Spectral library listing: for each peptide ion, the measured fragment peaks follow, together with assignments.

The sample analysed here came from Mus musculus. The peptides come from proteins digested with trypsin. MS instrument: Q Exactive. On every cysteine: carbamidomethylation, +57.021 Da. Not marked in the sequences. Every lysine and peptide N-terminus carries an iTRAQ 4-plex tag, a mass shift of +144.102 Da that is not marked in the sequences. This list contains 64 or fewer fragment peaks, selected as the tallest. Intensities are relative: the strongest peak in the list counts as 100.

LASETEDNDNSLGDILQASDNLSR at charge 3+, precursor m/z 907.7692
101.07 8 Imm-Q
102.06 9 Imm-E
110.07 14
120.08 8
131.12 8
145.11 24 cleaved tag
157.06 4
158.09 12 y1-NH3
171.11 4 internal LG
173.13 13 internal SL-CO
175.12 37 y1
184.07 9 internal NS-H2O
199.18 9
201.12 18 internal SL
202.08 17 internal NS
230.08 16 internal DN
239.16 11
242.15 14 internal LQ
245.12 10 y2-NH3
258.19 22 b1
262.15 28 y2
286.14 26 internal LGD
299.10 11 internal DNS-H2O
317.11 14 internal DNS
329.23 16 b2
373.17 5 internal SLGD
375.24 10 y3
398.25 17 b3-H2O
399.23 8 internal LGDI
416.26 18 b3
436.71 11 y8-H2O++
472.25 17 y4-NH3
489.28 86 y4
527.29 17 b4-H2O
545.31 50 b4
560.75 5
604.30 19 y5
628.34 16 b5-H2O
635.26 8
643.27 12
643.77 15
646.35 30 b5
651.78 24
660.79 19
686.31 12
691.34 64 y6
745.35 5 y7-NH3
757.38 17 b6-H2O
762.37 86 y7
775.40 32 b6
872.42 19
873.41 36 y8-NH3
890.43 100 b7
985.51 4 y9-H2O
1003.52 62 y9
1101.48 5 b9-H2O
1102.47 9 b9-NH3
1116.60 17 y10
1119.49 21 b9
1231.62 10 y11
1233.53 10 b10
1288.65 34 y12
1302.56 15 b11-H2O
1320.56 9 b11
Reliability: 0.99

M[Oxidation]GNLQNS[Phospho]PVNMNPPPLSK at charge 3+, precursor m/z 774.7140
101.07 8 Imm-Q
104.05 6 Imm-M
110.07 43
120.08 18
126.06 21
127.09 5
139.09 12
145.11 20 cleaved tag
145.11 11
163.12 12
167.08 14
169.10 5
169.13 26 internal PV-CO
175.09 5
175.12 20
183.15 5
184.11 6
195.11 11 internal PP
197.13 9 internal PV
235.12 15
239.16 12
246.09 18 internal NM
266.15 10
291.22 43 y1
292.14 5 b1
294.70 20 y4++
311.17 19 internal PVN
343.22 65 y5++
359.21 6
378.25 45 y2
380.19 5
388.27 26
390.28 5
391.75 28 y6++
395.23 5 internal PPLS
399.21 10 b3-CH4SO
444.21 5
460.25 5
463.21 13 b3
470.23 10
475.30 11
478.74 14
491.33 16 y3
504.33 11
512.29 5 b4-CH4SO
528.28 11
548.30 9 a4
570.30 5
576.29 19 b4
588.38 86 y4
620.31 5
640.35 18 b5-CH4SO
656.35 5
685.44 100 y5
701.84 5
704.35 36 b5
708.41 10
754.40 14 b6-CH4SO
782.49 76 y6
805.41 12
818.40 23 b6
823.41 12
869.40 9
887.42 33 b7-H3PO4
Reliability: 0.99

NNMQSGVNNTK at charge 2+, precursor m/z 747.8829
101.09 11
110.07 28
112.09 14
113.07 11
133.06 11
145.11 71 cleaved tag
145.11 28
175.12 44
187.07 10
198.11 16
201.11 16
228.18 30
231.16 11 a1
239.16 16
244.09 10
259.15 68 b1
272.17 100
291.21 89 y1
301.20 11
345.20 10 a2
369.22 12
373.20 90 b2
374.18 10
388.27 9
392.26 83 y2
456.22 13
466.28 71
476.24 34 a3
489.28 11 y3-NH3
492.28 29
500.28 26
504.24 49 b3
506.31 44 y3
509.31 12
514.78 12
544.25 10
562.26 14
620.35 66 y4
632.29 32 b4
689.39 28
689.83 13
689.88 15
691.30 49
698.39 86
698.84 54
698.88 71
699.33 42
707.90 15
719.42 12 y5
739.37 10 parent-NH3++
758.33 10 b6-H2O
776.44 14 y6
779.46 10
804.39 23
833.49 10
846.44 14 y7-NH3
863.47 54 y7
887.47 13
930.50 36
974.50 16 y8-NH3
1252.55 16
1316.59 10
1333.62 11
1350.65 12
Reliability: 0.99

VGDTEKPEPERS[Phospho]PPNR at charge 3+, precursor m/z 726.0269
110.07 7
112.09 24 Imm-R-NH3
145.11 64 cleaved tag
145.11 16
157.11 7 y1-H2O
175.12 99 y1
183.10 13
216.18 16 a1
228.18 8
239.16 8
244.18 8 b1
274.19 9
291.21 19
301.20 16 b2
308.04 7
386.22 7 y3
416.23 92 b3
418.21 26
423.24 19
445.29 16
459.76 18 b6++
466.24 17 y4-NH3
467.75 16 y8-H3PO4++
468.24 9
477.25 8
483.27 100 y4
503.30 8 internal TEK
531.29 17
552.29 8 y5-H3PO4
555.29 15
560.96 14
570.30 9
572.81 15 b8++
602.25 7
644.83 15
646.32 7 b5
676.85 14 b10-H2O++
684.03 14
688.03 19
692.99 8
693.37 46 parent-H3PO4+++
699.37 19
699.70 41
716.89 22 y11-H3PO4++
738.37 19
798.42 18 b12-H3PO4++
831.94 29 y13-H3PO4++
832.44 36 y13-H3PO4++ isotope
840.94 14
841.44 22
871.39 7
895.46 7
910.45 7
917.97 10 y15-H3PO4++
926.96 14
927.47 18
953.49 7
959.48 15
966.94 8
967.49 23
976.50 9
981.99 7
982.50 13
1180.61 7
Reliability: 0.99

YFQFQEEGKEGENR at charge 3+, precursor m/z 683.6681
101.07 26 Imm-Q
101.09 5
102.06 12 Imm-E
109.03 4
110.07 16
112.09 17 Imm-R-NH3
120.08 68 Imm-F
129.10 10
136.08 20 Imm-Y
145.11 40 cleaved tag
145.11 17
155.08 4
158.09 5 y1-NH3
165.10 17
167.06 15
175.12 38 y1
225.04 17
239.09 28
258.11 4 internal QE
259.11 5
272.14 14 y2-NH3
276.13 21 internal FQ
280.18 10 a1
283.14 9
285.01 5
289.16 44 y2
291.22 17
299.06 9
308.17 14 b1
355.07 23
359.03 100
388.27 4
419.00 8
429.09 13
439.20 5
441.23 10
455.24 10 b2
467.25 18 y7++
472.27 4
475.23 22 y4
475.74 9
531.77 9 y8++
555.31 5 a3
583.30 27 b3
604.27 11 y5
651.81 4 y10-NH3++
707.44 4
733.85 16 y11++
788.88 4 y12-H2O++
789.37 12 y12-NH3++
789.87 14 y12-NH3++ isotope
797.89 5 y12++
798.39 15
862.41 4 y13-H2O++
871.41 5 y13++
933.49 19 y7
952.95 5
953.95 10
1062.53 10 y8
1191.56 9 y9
1302.60 4 y10-NH3
1319.63 4 y10
1322.59 4
1466.69 11 y11
Reliability: 0.99